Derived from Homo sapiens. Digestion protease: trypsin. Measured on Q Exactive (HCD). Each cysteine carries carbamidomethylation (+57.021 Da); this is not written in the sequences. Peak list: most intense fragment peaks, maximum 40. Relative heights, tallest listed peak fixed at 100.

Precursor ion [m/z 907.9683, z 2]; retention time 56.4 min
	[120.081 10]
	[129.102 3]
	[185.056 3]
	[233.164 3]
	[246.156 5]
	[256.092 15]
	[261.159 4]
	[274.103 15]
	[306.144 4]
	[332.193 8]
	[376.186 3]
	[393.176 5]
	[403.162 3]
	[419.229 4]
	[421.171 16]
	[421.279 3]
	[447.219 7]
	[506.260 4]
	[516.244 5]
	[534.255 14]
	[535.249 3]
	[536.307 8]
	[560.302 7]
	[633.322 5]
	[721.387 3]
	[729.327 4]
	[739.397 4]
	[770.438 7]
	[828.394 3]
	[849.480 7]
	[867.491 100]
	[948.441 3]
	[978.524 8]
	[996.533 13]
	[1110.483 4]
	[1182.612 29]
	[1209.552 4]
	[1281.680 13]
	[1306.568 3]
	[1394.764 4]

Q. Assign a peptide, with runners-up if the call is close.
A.
- DSAFLVWEPPIIDGGAK: near certain, 99%

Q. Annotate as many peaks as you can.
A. 120.081 immonium F, 129.102 y1-H2O, 185.056 b2-H2O, 233.164 internal-FL-CO, 256.092 b3-H2O, 261.159 internal-FL, 274.103 b3, 306.144 internal-SAF, 332.193 y4, 393.176 a4, 403.162 b4-H2O, 419.229 internal-SAFL, 421.171 b4, 421.279 internal-PPII, 447.219 y5, 506.260 a5, 516.244 b5-H2O, 534.255 b5, 536.307 internal-PPIID, 560.302 y6, 633.322 b6, 770.438 y8, 849.480 y9-H2O, 867.491 y9, 948.441 b8, 978.524 y10-H2O, 996.533 y10, 1182.612 y11, 1281.680 y12, 1394.764 y13

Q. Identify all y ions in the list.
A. y4, y5, y6, y8, y9, y10, y11, y12 and y13.

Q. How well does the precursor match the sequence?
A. The theoretical m/z is 907.9698, which gives an error of -1.7 ppm.